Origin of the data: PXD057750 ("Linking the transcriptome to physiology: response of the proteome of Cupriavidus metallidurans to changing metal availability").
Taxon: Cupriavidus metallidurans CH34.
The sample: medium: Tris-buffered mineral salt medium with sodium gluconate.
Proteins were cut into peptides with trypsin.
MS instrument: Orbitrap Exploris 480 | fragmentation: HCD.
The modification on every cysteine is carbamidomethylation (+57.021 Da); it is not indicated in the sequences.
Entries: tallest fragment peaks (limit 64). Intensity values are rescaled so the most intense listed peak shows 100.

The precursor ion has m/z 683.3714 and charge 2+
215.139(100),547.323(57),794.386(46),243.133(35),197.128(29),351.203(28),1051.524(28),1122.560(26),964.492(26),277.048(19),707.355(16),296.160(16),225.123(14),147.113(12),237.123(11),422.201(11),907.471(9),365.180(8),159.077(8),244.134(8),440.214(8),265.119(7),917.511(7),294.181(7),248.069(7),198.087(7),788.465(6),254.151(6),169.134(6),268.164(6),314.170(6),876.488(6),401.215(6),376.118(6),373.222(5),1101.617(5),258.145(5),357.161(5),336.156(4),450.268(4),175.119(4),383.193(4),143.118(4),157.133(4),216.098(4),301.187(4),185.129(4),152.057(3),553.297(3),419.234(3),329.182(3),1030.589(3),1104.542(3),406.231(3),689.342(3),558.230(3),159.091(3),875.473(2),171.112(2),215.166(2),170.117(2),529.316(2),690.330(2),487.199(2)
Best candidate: TYALEGTIVATAR 0.90
Modifications: none
Theoretical neutral mass: 1364.7300 Da
Intensity explained: 7%
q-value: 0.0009
Protein: Isoleucine--tRNA ligase (ileS, Q1LJB8)
Observed mass: 1364.728 Da
Residues whose order the peaks leave open: T1-Y2, G6-A12
What each peak is: 175.119 [y1] | 788.465 [y8] | 917.511 [y9] | 1030.589 [y10] | 265.119 [b2] | 336.156 [b3] | 401.215 [y4-NH3] | 237.123 [a2]
Likely also present: ELASGLSCPVGFK [z=2] - 147.113 [y1] | 243.133 [b2] | 294.181 [y2] | 314.170 [b3] | 351.203 [y3] | 450.268 [y4] | 547.323 [y5] | 707.355 [y6] | 794.386 [y7] | 907.471 [y8] | 964.492 [y9] | 1051.524 [y10] | 1122.560 [y11]